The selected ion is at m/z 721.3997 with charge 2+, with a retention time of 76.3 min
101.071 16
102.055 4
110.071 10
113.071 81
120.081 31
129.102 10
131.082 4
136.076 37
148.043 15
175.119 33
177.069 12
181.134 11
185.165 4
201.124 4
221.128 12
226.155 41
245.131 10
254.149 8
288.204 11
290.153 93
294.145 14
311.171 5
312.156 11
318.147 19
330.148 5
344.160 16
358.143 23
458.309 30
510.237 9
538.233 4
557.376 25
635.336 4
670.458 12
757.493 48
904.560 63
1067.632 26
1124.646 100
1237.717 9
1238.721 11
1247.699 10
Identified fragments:
120.081,imm. F
136.076,imm. Y
175.119,y1
177.069,a1
201.124,int SL
254.149,b2-CH4SO
288.204,y2
290.153,a2
311.171,b3-CH4SO
318.147,b2
458.309,y4
510.237,a4
538.233,b4
557.376,y5
670.458,y6
757.493,y7
904.560,y8
1067.632,y9
1124.646,y10
Putative peptide: [+57.0215]-M[+15.9949]LGYFSLVGLLR
Assignment confidence: fair, 65%
Next best: something else [speculative, 35%]
Observed mass: 1440.785 Da

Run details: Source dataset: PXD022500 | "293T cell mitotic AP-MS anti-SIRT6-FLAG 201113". Biological source: Homo sapiens. Recorded for this sample: strain: HEK293T; material: cells; treatment: paclitaxel (mitotic arrest); time: mitosis; medium: DMEM with 10% fetal bovine serum; extract: anti-FLAG immunoprecipitation, in-gel digest. Cleavage enzyme: trypsin. Data were collected with HCD fragmentation on Q Exactive HF.